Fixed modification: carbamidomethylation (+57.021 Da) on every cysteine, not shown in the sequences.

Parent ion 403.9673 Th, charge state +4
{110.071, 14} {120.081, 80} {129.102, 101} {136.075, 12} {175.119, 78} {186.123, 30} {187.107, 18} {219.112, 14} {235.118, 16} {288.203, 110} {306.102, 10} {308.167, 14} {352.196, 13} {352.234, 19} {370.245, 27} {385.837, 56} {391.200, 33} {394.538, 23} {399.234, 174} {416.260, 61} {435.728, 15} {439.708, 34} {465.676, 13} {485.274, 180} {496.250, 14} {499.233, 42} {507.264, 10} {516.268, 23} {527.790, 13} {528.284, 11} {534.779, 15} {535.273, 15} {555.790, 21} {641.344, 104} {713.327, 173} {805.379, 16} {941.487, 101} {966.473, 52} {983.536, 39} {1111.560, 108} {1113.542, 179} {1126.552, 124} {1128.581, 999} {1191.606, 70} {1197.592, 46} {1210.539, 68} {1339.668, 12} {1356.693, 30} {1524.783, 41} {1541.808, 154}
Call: AGKLDPHLVLDQLR + a calcium ion in place of two protons (+37.947 Da) (site open)
Conf.: 0.90
Not ruled out: none found
Observed mass: 1611.840 Da
Annotation:
| m/z | ion |
|---|---|
| 175.119 | y(1) |
| 288.203 | y(2) |
| 416.260 | y(3) |
| 391.200 | y(6)²⁺ |
| 516.268 | y(8)²⁺ |
| 1128.581 | y(9) |
| 1356.693 | y(11) |
| 1541.808 | y(13) |
| 370.245 | b(4) |
| 485.274 | b(5) |
| 1197.592 | b(11) |
| 399.234 | y(3)-NH3 |
| 507.264 | y(8)-H2O²⁺ |
| 1111.560 | y(9)-NH3 |
| 555.790 | y(9)-H2O²⁺ |
| 1339.668 | y(11)-NH3 |
| 1524.783 | y(13)-NH3 |
| 120.081 | b(3)-H2O²⁺ |
| 352.234 | b(4)-H2O |
| 186.123 | int. GK |
| 235.118 | int. PH |
| 713.327 | int. PHLVLD[Cation:Ca] |
| 110.071 | imm H |

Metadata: The sample originates from Homo sapiens. The sample: strain: Jurkat T cells with Raji B cells; material: cell lysate; extract: Strep-Tactin affinity purification of PD-1 complexes. Digestion enzyme: trypsin. Source instrument: Orbitrap Fusion Lumos. Charge deconvolution was applied to those fragments whose charge was readable.